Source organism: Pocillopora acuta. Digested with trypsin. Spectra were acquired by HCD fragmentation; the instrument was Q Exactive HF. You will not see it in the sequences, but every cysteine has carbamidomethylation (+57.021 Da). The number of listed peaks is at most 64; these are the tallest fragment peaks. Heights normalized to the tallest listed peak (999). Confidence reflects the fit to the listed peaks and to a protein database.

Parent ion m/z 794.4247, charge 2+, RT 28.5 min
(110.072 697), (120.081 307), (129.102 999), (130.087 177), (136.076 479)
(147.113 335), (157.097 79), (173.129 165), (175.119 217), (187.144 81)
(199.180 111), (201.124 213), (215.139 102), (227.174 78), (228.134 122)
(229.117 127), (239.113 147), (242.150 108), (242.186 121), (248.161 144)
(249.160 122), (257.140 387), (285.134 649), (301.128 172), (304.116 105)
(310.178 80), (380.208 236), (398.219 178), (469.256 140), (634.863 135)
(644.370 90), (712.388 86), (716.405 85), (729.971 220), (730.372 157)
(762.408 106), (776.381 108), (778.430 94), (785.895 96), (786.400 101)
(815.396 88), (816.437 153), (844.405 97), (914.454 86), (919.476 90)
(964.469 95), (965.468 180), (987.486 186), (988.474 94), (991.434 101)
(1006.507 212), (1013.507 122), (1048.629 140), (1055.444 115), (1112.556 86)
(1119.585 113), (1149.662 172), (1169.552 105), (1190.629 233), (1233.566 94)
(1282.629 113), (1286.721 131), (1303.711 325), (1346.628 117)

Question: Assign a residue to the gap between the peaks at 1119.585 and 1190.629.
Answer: Delta = 71.044; match: alanine (A) (residue mass 71.037).

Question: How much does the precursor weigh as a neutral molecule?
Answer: The m/z less the proton mass (1.00728), all multiplied by 2, is 1586.835 Da.

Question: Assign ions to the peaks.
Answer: y1 = 147.113 | y2 = 248.161 | y8 = 919.476 | y9 = 1006.507 | y10 = 1119.585 | y11 = 1190.629 | y12 = 1303.711 | b2 = 285.134 | b3 = 398.219 | b4 = 469.256 | b9 = 1013.507 | y1-H2O = 129.102 | y1-NH3 = 130.087 | b3-H2O = 380.208 | a2 = 257.140 | immonium H = 110.072 | immonium F = 120.081

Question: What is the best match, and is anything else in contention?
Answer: HFIALSTNEVEVTK (confidence 99%)

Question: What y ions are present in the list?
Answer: y1, y2, y8, y9, y10, y11 and y12.

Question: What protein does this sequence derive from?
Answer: Glucose-6-phosphate isomerase (pdam_00004838, A0A3M6U946, Pocillopora damicornis), residues 253 to 266 (not unique: other genes encoding it, 1).

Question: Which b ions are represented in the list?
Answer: b2, b3, b4 and b9.

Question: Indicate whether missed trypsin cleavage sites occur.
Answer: No site was missed.